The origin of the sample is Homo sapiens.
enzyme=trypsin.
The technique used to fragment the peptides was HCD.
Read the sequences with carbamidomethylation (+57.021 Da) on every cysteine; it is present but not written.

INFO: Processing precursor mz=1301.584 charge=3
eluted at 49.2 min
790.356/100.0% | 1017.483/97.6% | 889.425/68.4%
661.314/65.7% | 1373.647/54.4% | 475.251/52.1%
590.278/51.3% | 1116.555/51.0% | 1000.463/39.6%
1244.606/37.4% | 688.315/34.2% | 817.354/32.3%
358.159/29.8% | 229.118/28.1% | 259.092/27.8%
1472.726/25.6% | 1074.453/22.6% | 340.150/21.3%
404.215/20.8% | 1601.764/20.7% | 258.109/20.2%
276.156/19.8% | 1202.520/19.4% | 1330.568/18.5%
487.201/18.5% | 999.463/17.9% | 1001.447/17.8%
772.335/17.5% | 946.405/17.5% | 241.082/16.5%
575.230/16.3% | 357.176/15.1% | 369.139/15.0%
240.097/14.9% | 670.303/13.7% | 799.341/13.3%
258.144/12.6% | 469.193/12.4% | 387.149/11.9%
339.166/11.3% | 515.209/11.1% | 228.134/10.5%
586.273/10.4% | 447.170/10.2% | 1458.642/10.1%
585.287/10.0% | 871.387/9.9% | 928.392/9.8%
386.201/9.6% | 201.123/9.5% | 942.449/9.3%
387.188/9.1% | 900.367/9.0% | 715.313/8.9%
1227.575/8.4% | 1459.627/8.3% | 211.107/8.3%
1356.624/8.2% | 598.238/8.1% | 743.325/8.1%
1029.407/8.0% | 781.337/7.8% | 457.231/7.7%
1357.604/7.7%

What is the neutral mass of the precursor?
It is 3901.730 Da, since (m/z − 1.00728) × 3 gives that value.

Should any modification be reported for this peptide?
No modification to report.

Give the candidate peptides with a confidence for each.
STEEQLEEQQQQEEEVEEVEVEQVQVEADAQEK - 99%

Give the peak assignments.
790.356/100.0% y7 | 1017.483/97.6% y9 | 889.425/68.4% y8
661.314/65.7% y6 | 1373.647/54.4% y12 | 475.251/52.1% y4
590.278/51.3% y5 | 1116.555/51.0% y10 | 1000.463/39.6% y9-NH3
1244.606/37.4% y11 | 688.315/34.2% b6 | 817.354/32.3% b7
358.159/29.8% EEV internal | 229.118/28.1% EV internal | 259.092/27.8% EE internal
1472.726/25.6% y13 | 1074.453/22.6% b9 | 340.150/21.3% EEV-H2O internal
404.215/20.8% y3 | 1601.764/20.7% y14 | 258.109/20.2% EQ internal
276.156/19.8% y2 | 1202.520/19.4% b10 | 1330.568/18.5% b11
487.201/18.5% EEEV internal | 999.463/17.9% y9-H2O | 1001.447/17.8% unknown
772.335/17.5% y7-H2O | 946.405/17.5% b8 | 241.082/16.5% EE-H2O internal
575.230/16.3% b5 | 357.176/15.1% VEQ internal | 369.139/15.0% EEQ-H2O internal
240.097/14.9% EQ-H2O internal | 670.303/13.7% b6-H2O | 799.341/13.3% b7-H2O
258.144/12.6% y2-H2O | 469.193/12.4% unknown | 387.149/11.9% EEQ internal
339.166/11.3% VEQ-H2O internal | 515.209/11.1% EEQQ internal | 228.134/10.5% QV internal
586.273/10.4% unknown | 447.170/10.2% b4 | 1458.642/10.1% b12
585.287/10.0% unknown | 871.387/9.9% unknown | 928.392/9.8% b8-H2O
386.201/9.6% y3-H2O | 201.123/9.5% EV-CO internal | 942.449/9.3% unknown
387.188/9.1% y3-NH3 | 900.367/9.0% unknown | 715.313/8.9% unknown
1227.575/8.4% y11-NH3 | 1459.627/8.3% unknown | 211.107/8.3% EV-H2O internal
1356.624/8.2% y12-NH3 | 598.238/8.1% unknown | 743.325/8.1% unknown
1029.407/8.0% unknown | 781.337/7.8% unknown | 457.231/7.7% VEEV internal
1357.604/7.7% unknown

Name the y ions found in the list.
y2, y3, y4, y5, y6, y7, y8, y9, y10, y11, y12, y13 and y14.

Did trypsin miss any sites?
Zero missed sites.

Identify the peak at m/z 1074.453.
That peak, m/z 1074.453, is b9: the first 9 residues (STEEQLEEQ), charge 1+.

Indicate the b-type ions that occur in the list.
b4, b5, b6, b7, b8, b9, b10, b11 and b12.